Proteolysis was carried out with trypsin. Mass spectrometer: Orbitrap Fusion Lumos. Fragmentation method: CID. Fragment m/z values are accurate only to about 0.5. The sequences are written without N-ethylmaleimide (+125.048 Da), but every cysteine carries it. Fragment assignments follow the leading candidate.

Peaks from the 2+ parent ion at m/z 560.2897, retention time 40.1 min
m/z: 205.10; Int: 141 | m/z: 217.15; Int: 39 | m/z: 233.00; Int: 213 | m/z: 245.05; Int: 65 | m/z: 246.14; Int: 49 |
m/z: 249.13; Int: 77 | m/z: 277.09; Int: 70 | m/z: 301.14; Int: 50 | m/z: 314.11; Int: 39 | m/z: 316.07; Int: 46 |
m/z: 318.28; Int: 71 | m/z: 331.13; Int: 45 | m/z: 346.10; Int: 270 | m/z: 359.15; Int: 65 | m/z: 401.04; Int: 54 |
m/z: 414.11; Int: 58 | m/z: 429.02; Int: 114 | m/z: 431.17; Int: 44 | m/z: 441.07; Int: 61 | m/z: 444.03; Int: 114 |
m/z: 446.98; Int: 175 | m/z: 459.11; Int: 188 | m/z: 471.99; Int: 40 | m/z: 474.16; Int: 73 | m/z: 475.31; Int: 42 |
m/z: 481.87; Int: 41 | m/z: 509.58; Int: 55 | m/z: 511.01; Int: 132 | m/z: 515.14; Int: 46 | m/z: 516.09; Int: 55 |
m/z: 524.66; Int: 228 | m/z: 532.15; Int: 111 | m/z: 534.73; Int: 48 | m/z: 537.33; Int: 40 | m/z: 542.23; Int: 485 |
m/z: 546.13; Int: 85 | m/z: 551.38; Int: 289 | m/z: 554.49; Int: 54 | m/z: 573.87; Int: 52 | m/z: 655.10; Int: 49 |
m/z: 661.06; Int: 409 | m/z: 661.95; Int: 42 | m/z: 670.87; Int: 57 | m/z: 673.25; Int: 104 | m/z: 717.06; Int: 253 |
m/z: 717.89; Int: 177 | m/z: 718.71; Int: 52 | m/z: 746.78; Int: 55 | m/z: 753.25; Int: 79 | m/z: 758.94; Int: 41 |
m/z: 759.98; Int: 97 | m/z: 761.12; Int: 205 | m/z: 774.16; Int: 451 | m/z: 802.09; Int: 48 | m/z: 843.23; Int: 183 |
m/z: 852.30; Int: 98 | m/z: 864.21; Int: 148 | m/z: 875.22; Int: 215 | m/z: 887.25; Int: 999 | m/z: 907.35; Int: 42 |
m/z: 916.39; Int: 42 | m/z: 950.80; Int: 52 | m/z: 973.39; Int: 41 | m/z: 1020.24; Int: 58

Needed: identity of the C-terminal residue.
K (lysine).

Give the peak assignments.
205.10 [a2]; 233.00 [b2]; 331.13 [y6++]; 346.10 [b3]; 429.02 [y4-H2O]; 431.17 [a4]; 441.07 [b4-H2O]; 444.03 [y8++]; 446.98 [y4]; 459.11 [b4]; 546.13 [y5]; 551.38 [precursor-H2O++]; 655.10 [b6-H2O]; 661.06 [y6]; 661.95 [y6 iso1]; 673.25 [b6]; 774.16 [y7]; 887.25 [y8]; 916.39 [b8]; 973.39 [b9]

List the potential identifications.
TMLLDVENGK
ID confidence: 0.99

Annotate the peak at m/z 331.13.
m/z: 331.13 | Ion: y6++ | Description: the last 6 residues (DVENGK), charge 2+

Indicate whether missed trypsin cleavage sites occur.
No missed sites.